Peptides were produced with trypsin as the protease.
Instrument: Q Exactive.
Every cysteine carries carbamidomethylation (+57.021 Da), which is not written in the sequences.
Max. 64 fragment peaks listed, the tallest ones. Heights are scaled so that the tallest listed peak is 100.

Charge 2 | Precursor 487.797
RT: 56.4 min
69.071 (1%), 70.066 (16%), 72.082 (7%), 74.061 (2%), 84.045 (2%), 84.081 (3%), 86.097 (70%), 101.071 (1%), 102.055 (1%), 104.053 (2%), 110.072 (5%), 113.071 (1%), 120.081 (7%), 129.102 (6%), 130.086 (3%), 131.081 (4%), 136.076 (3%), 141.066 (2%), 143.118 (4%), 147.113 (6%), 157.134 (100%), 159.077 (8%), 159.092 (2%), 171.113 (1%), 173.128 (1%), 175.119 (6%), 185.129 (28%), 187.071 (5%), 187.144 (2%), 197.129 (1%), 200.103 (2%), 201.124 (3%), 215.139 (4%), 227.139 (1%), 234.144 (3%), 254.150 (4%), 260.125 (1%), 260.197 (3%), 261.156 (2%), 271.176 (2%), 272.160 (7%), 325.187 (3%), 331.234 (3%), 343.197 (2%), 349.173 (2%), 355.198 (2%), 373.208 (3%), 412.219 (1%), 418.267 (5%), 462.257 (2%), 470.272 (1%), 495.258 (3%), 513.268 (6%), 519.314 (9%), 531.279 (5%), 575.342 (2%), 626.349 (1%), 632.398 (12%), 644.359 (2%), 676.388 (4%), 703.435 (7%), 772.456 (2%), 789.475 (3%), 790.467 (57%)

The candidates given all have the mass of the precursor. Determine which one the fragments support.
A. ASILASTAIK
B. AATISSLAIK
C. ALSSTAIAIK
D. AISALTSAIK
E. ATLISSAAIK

Answer: D
b and y ions matched in the spectrum: 8 for A, 5 for B, 9 for C, 12 for D and 4 for E.

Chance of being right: 99%
Peaks accounted for:
147.113 y1
260.197 y2
331.234 y3
418.267 y4
519.314 y5
632.398 y6
703.435 y7
790.467 y8
185.129 b2
272.160 b3
343.197 b4
644.359 b7
129.102 y1-H2O
130.086 y1-NH3
772.456 y8-H2O
254.150 b3-H2O
325.187 b4-H2O
626.349 b7-H2O
157.134 a2
131.081 int(SA-CO)
141.066 int(SA-H2O)
159.077 int(SA)
173.128 int(IS-CO)
187.144 int(LT-CO)
197.129 int(LT-H2O)
201.124 int(IS)
215.139 int(LT)
260.125 int(TSA)
373.208 int(SALT)
74.061 imm T
84.081 imm K-NH3
86.097 imm L/I
Probable co-eluting peptide: GELTLLDSK [z=2] - b2 187.071, y2 234.144, y3 349.173, y4 462.257, y5 575.342, y6 676.388, y7 789.475